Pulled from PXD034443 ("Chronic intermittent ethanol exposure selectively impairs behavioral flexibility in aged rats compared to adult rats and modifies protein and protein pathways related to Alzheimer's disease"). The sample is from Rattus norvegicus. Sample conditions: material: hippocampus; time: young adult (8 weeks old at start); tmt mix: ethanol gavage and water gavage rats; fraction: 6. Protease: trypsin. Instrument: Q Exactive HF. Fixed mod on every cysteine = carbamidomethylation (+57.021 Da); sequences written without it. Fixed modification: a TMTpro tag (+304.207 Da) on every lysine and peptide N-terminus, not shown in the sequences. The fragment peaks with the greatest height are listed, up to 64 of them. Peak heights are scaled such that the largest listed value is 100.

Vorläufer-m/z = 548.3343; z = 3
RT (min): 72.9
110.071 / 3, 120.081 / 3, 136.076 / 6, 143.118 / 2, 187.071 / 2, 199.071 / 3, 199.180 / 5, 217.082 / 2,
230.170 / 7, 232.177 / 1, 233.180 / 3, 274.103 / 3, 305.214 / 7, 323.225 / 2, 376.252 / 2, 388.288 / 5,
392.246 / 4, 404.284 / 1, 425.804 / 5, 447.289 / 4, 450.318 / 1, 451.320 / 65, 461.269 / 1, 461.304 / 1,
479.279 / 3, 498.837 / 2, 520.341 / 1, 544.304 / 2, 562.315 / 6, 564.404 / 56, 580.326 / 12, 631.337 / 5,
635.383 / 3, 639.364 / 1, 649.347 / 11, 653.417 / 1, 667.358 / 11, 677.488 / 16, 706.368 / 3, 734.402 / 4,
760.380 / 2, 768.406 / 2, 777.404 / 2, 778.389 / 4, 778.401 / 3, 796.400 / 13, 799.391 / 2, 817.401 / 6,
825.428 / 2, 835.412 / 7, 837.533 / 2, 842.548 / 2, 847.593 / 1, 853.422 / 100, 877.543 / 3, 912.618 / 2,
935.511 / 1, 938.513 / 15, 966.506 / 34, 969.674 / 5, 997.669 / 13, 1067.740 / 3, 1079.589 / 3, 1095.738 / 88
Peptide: SSTSEGLLLK [secure, 99%]
Modified residues: only the fixed ones; Elemental formula: C60[13C]14H129N13[15N]4O23; Calculated mass: 1641.9798 Da; Mass error: +0.8 ppm; Cleavages seen: 9 of 9; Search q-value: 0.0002; Residues whose order the peaks leave open: none
Fragment assignments: 451.320 y1; 564.404 y2; 677.488 y3; 847.593 y5; 392.246 b1; 479.279 b2; 580.326 b3; 667.358 b4; 796.400 b5; 853.422 b6; 966.506 b7; 1079.589 b8; 461.269 b2-H2O; 562.315 b3-H2O; 649.347 b4-H2O; 778.389 b5-H2O; 835.412 b6-H2O; 639.364 a4; 768.406 a5; 825.428 a6; 938.513 a7; 187.071 EG internal; 199.071 SE-H2O internal; 217.082 SE internal; 274.103 SEG internal; 305.214 intact tag